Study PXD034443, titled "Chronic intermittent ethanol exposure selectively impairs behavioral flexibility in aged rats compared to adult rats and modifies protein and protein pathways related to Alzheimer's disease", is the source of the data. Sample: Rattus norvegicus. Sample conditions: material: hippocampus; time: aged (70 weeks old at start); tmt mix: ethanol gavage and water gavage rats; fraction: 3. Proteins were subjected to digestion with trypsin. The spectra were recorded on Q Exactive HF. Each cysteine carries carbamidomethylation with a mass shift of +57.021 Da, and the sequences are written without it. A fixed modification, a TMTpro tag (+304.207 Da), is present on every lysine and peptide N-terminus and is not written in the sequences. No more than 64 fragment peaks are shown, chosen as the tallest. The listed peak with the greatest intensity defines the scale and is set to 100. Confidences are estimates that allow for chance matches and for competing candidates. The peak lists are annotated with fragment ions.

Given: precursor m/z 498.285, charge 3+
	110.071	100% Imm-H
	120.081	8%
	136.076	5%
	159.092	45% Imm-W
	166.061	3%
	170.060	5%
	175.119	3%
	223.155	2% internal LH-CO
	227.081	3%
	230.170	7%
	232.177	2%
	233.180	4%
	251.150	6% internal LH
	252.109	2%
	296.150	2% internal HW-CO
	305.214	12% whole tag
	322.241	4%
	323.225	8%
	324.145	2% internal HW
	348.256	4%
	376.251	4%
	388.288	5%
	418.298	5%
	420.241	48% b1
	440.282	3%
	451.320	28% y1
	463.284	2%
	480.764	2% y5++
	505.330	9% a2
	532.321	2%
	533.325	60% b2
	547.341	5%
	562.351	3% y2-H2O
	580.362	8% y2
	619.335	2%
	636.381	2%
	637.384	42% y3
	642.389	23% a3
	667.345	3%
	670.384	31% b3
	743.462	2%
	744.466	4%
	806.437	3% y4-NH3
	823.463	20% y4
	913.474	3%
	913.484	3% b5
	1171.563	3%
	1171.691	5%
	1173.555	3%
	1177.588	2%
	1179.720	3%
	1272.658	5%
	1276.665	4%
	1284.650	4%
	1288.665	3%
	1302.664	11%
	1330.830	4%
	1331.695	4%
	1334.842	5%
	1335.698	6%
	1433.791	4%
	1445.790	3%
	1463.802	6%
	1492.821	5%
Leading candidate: N[Deamidated]LHWGEK
Confidence in the match: confident
Other possibilities: n/a
Modifications: deamidation on N1; Elemental formula: C56[13C]14H107N13[15N]4O18; Explained intensity: 71%; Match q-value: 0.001; Observed mass: 1491.833 Da; Residues whose order the peaks leave open: none